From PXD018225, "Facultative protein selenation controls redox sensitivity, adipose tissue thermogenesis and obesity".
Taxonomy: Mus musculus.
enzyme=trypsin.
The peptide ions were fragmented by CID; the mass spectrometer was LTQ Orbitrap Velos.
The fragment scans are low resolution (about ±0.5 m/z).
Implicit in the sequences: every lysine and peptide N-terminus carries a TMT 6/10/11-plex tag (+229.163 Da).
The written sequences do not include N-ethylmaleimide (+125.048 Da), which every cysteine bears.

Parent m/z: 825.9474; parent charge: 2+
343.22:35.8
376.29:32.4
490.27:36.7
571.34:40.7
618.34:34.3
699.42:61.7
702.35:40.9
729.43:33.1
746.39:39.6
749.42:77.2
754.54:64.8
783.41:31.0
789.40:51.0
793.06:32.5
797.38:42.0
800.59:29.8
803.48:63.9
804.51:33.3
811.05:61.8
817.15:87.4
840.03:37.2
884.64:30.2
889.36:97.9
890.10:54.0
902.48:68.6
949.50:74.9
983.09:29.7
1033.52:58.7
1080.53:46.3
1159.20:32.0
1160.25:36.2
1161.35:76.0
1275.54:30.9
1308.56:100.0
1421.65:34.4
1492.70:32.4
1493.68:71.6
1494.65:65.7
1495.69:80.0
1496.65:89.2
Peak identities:
1308.56  y8
817.15  parent-H2O^2+
749.42  y4
949.50  y6
902.48  b5
1033.52  b6
789.40  b4
1080.53  y7
702.35  b3
571.34  b2
490.27  y2
343.22  b1
618.34  y3
376.29  y1
1275.54  b8
Top candidate: LCMSLMQNK (confidence 0.99)
PTMs: only the fixed ones
Molecular formula: C65[13C]8H125N15[15N]2O19S3
Precursor mass error: +5.7 ppm
Matched intensity: 39%
Bond coverage: 8 of 8
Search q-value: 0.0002
Measured neutral mass: 1649.880 Da